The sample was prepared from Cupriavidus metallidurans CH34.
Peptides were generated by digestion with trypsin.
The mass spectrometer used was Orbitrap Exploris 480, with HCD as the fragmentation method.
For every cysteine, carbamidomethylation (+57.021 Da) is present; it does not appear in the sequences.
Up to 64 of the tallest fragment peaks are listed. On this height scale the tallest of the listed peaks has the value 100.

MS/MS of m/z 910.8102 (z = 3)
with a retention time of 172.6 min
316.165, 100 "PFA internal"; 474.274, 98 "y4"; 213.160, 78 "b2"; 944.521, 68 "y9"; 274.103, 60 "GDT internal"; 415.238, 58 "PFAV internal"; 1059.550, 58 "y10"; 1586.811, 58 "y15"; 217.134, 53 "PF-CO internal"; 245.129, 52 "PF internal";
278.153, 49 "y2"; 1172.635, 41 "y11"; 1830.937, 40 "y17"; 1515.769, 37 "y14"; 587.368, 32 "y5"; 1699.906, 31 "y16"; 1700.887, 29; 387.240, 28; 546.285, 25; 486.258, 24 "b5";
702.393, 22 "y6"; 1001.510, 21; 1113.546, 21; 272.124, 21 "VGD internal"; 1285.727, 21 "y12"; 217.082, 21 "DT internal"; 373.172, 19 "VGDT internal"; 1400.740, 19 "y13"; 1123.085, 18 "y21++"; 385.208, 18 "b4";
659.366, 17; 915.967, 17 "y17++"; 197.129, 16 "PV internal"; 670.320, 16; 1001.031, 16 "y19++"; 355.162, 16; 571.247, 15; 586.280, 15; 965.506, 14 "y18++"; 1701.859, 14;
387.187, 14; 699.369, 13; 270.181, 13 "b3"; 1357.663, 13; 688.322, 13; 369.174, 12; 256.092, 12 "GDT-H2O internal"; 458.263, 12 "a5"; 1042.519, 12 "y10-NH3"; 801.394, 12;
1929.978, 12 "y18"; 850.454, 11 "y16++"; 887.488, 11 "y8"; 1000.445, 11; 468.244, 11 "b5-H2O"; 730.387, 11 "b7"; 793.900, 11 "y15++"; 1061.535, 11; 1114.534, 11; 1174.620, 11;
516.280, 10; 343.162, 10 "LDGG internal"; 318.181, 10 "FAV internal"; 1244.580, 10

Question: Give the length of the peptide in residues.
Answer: Peptide length = 26 residues.

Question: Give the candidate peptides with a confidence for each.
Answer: LVGDTPFAVMLADDLLDGGKDLPVMK, 0.99

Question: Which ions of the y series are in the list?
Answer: y2, y4, y5, y6, y8, y9, y10, y11, y12, y13, y14, y15, y16, y17, y18, y19 and y21.

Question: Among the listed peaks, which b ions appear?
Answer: b2, b3, b4, b5 and b7.

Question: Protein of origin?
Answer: UTP--glucose-1-phosphate uridylyltransferase (galU, Q1LK18), residues 122 to 147.

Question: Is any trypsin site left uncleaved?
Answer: 1, after K20.